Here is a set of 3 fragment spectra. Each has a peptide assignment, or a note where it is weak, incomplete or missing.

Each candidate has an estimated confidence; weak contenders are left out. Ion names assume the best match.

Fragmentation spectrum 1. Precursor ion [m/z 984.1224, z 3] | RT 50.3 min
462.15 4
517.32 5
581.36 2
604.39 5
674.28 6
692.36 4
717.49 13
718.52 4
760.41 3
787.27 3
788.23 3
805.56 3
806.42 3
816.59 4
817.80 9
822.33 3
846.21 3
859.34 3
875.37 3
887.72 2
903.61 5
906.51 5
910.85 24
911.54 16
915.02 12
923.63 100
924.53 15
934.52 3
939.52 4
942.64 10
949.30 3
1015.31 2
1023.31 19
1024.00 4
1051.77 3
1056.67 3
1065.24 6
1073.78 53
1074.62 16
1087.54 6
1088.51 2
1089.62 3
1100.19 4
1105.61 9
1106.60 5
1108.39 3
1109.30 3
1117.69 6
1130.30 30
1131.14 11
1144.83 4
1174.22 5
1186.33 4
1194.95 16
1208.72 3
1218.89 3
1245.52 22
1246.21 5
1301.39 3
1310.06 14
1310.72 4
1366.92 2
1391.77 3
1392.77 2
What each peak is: 517.32 is y6+, 604.39 is y7+, 717.49 is y8+, 816.59 is y9+, 887.72 is y10+, 1391.77 is y14+, 817.80 is y17++, 923.63 is y19++, 1023.31 is y21++, 1073.78 is y22++, 1130.30 is y23++, 1194.95 is y24++, 1245.52 is y25++, 1310.06 is y26++, 462.15 is b3+, 692.36 is b5+, 805.56 is b6+, 906.51 is b7+, 1105.61 is b9+, 1117.69 is b20++, 1174.22 is b21++, 1246.21 is b23++, 1087.54 is b9-H2O+, 718.52 is y8+ M+1, 1106.60 is b9+ M+1, 1392.77 is y14+ M+1
Likeliest peptide: NW(+31.99)ETEITAQPDGGKTENC(+57.02)AVLSGAANGK - very likely
PTMs: dioxidation on W2 and carbamidomethylation on C18
Chemical formula: C121H192N36O48S
Intensity explained: 63%
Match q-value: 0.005
Measured neutral mass: 2949.345 Da

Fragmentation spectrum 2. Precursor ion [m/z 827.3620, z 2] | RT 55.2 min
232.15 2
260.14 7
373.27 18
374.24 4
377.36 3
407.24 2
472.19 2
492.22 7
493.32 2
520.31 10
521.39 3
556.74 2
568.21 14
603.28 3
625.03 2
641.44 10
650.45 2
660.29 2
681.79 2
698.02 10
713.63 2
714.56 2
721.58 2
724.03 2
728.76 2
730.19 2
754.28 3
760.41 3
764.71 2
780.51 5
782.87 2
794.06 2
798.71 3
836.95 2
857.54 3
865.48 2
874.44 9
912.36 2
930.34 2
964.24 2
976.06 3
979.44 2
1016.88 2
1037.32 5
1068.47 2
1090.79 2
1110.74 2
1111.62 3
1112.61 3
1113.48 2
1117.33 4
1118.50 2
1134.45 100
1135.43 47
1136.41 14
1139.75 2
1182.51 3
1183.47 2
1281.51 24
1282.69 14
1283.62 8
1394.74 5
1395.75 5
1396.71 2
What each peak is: 472.19 is y5+, 760.41 is y7+, 874.44 is y9+, 1134.45 is y11+, 568.21 is y11++, 1281.51 is y12+, 641.44 is y12++, 1394.74 is y13+, 698.02 is y13++, 260.14 is b2+, 373.27 is b3+, 520.31 is b4+, 780.51 is b6+, 1182.51 is b10+, 232.15 is a2+, 492.22 is a4+, 374.24 is b3+ M+1, 521.39 is b4+ M+1, 1135.43 is y11+ M+1, 1183.47 is b10+ M+1, 1282.69 is y12+ M+1, 1395.75 is y13+ M+1
Likeliest peptide: C(+57.02)VLFPYGGC(+57.02)QGNGN(-17.03)K - long shot; or C(+57.02)VLFPYGGC(+57.02)QGN(-17.03)GNK - long shot
Measured neutral mass: 1652.709 Da

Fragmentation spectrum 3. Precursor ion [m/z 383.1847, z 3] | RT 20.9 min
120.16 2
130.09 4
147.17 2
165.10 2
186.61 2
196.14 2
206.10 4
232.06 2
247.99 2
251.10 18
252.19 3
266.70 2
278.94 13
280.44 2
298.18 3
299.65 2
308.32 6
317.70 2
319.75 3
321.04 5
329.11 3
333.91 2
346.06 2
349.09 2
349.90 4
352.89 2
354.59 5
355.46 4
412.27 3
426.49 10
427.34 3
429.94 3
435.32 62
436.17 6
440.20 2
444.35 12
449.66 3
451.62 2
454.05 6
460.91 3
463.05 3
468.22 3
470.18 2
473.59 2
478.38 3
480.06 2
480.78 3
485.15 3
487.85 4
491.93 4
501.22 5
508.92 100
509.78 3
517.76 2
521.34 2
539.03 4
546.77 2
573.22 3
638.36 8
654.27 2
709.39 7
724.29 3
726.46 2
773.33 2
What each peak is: 147.17 is y1+, 444.35 is y4+, 638.36 is y6+, 319.75 is y6++, 709.39 is y7+, 435.32 is y8++, 508.92 is y9++, 278.94 is b2+, 251.10 is a2+
Likeliest peptide: MFC(+57.02)AGHPSLK - near certain
PTMs: carbamidomethylation on C3
Chemical formula: C50H78N14O13S2
Intensity explained: 57%
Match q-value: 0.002
Measured neutral mass: 1146.532 Da

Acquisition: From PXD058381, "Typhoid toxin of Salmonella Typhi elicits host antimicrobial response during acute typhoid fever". The biological source of the sample is Homo sapiens. Sample conditions: material: blood plasma, immunodepleted of 14 abundant proteins. Proteolytic enzyme: trypsin. The instrument in this experiment was LTQ Orbitrap Elite; ions were fragmented by CID. Fragment masses are of low resolution, good to about 0.5 m/z.